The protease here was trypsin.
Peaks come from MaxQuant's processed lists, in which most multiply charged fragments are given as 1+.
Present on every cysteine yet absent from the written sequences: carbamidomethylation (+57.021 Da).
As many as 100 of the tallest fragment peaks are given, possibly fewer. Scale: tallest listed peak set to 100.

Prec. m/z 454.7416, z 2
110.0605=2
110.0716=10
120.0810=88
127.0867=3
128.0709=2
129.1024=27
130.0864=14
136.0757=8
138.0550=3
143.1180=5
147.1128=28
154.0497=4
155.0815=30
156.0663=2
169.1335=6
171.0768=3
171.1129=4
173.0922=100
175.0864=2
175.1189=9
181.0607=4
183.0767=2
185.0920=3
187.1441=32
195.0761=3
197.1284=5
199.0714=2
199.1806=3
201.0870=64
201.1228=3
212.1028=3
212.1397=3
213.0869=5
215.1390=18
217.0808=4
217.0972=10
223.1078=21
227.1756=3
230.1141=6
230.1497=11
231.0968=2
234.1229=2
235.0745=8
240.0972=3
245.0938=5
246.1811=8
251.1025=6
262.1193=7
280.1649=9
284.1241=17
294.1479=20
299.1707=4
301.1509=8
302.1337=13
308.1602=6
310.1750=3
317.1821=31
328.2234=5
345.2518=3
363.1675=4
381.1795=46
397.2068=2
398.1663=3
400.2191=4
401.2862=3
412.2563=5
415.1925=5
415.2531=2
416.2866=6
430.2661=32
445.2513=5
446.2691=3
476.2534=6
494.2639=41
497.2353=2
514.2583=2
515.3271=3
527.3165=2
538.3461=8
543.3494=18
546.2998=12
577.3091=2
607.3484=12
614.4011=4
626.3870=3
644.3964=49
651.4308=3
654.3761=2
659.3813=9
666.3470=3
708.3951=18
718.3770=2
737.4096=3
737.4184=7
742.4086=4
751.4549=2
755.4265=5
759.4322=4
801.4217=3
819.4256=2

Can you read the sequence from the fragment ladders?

Precursor neutral mass is 907.469 Da (m/z 454.7416, charge state 2+).

From a start of water plus a proton (19.018), the y ions read from the C-terminal end:
y1 147.1128: +128.0950 = K
y2 294.1479: +147.0351 = M(+15.99)
y3 381.1795: +87.0316 = S
y4 494.2639: +113.0844 = L/I
y5 607.3484: +113.0845 = L/I
y6 708.3951: +101.0467 = T
Difference between MH+ and the last y ion: 200.08 = maybe A + E; order not shown

From a start of one proton (1.007), the b ions read from the N-terminal end:
b2 201.0870: +200.0797 = maybe A + E; order not shown
b3 302.1337: +101.0467 = T

These steps get as far as (200.0797 Da)TLLSM[Oxidation]K, leaving the gaps open. L is written for L/I.

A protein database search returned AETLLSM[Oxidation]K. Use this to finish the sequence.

200.0797 Da is AE, whose residues add up to 200.080.
Peptide mass: 907.468 Da (calculated).

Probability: 99%
Identified fragments:
| m/z | ion |
|---|---|
| 147.1128 | y(1) |
| 294.1479 | y(2) |
| 381.1795 | y(3) |
| 494.2639 | y(4) |
| 607.3484 | y(5) |
| 708.3951 | y(6) |
| 201.0870 | b(2) |
| 302.1337 | b(3) |
| 129.1024 | y(1)-H2O |
| 130.0864 | y(1)-NH3 |
| 230.1497 | y(2)-CH4SO |
| 317.1821 | y(3)-CH4SO |
| 363.1675 | y(3)-H2O |
| 430.2661 | y(4)-CH4SO |
| 476.2534 | y(4)-H2O |
| 543.3494 | y(5)-CH4SO |
| 644.3964 | y(6)-CH4SO |
| 819.4256 | y(7)-H2O |
| 183.0767 | b(2)-H2O |
| 284.1241 | b(3)-H2O |
| 397.2068 | b(4)-H2O |
| 173.0922 | a(2) |
| 328.2234 | int. TLL |
| 415.2531 | int. TLLS |